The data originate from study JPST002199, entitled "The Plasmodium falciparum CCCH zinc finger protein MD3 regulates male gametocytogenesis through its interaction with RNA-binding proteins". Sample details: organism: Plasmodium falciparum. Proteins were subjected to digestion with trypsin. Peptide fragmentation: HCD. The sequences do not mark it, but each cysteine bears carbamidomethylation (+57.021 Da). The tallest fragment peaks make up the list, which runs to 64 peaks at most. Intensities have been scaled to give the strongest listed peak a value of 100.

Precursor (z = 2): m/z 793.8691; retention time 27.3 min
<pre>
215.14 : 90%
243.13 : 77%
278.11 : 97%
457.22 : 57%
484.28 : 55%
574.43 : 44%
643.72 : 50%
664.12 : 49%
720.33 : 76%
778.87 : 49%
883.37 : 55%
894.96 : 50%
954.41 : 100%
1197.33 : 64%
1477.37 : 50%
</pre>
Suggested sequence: ELYNIAYTNEDNK, good, 90%
Calculated monoisotopic mass: 1585.7260 Da; Error: -1.5 ppm; Explained intensity: 51%; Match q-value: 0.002; Measured neutral mass: 1585.724 Da
Fragment annotation: y8+ at 954.41 | internal-YN at 278.11 | a2+ at 215.14 | b2+ at 243.13 | y6+ at 720.33 | y7+ at 883.37